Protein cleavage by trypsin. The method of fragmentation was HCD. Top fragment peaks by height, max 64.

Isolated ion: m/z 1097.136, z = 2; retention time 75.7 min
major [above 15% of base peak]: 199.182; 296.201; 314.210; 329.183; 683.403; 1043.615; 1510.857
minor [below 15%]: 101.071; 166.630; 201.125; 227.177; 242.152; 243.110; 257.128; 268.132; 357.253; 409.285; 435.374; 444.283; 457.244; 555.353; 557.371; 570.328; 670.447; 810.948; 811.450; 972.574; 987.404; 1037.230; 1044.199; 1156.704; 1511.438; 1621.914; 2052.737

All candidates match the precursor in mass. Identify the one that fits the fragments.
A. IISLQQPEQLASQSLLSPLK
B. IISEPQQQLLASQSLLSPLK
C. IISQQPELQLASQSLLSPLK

Choice A, IISLQQPEQLASQSLLSPLK.

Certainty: confident
Peak labels: y14 1510.86, y10 1043.62, internal-SLQ 329.18, b3-H2O 296.20, b6 683.40, a2 199.18, b3 314.21, y11 1156.70, b2 227.18, y9 972.57, y3 357.25, y15-NH3^2 811.45, y15-NH3 1621.91, internal-LQ 242.15, b4-H2O 409.29, y4 444.28, internal-QQ 257.13, internal-IS 201.13, y6 670.45, b5 555.35, imm. Q 101.07, y15-H2O^2 810.95, internal-SLQQ 457.24, y5 557.37